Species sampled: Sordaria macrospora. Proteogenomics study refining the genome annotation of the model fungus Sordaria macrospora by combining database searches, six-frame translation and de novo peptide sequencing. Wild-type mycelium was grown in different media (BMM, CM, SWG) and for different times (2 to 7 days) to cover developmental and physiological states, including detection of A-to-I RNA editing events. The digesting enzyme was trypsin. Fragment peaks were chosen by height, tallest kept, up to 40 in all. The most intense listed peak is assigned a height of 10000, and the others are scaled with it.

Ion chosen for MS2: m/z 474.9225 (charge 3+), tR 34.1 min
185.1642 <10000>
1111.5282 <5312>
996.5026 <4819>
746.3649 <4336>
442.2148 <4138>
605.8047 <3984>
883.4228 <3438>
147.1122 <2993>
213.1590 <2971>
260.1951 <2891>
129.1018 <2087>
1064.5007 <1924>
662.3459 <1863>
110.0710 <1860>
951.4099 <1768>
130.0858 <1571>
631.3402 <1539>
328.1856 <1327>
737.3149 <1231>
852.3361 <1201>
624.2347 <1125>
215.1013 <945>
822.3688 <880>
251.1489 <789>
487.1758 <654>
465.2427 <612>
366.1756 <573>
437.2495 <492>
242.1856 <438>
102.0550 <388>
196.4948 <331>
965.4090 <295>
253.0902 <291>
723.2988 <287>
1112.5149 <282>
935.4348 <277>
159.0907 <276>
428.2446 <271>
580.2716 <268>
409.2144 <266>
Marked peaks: 185.16 [a2], 1111.53 [y9], 996.50 [y8], 746.36 [y6], 442.21 [y7++], 605.80 [y10++], 883.42 [y7], 147.11 [y1], 213.16 [b2], 260.20 [y2], 129.10 [y1-H2O], 662.35 [y11++], 110.07 [H immonium], 130.09 [y1-NH3], 631.34 [y5], 328.19 [internal LVD], 215.10 [internal VD], 251.15 [internal LH], 487.18 [internal DNQE], 465.24 [internal VDLH], 366.18 [internal DLH], 242.19 [y2-H2O], 102.06 [E immonium], 253.09 [internal HD]
Peptide: VLVDLHDNQEIK (very high)
Mods: none | Elemental formula: C62H103N17O21 | Monoisotopic mass: 1421.7514 Da | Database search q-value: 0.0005 | Organism: Sordaria macrospora | Precursor neutral mass: 1421.746 Da | Stretches of unproven order: N8-E10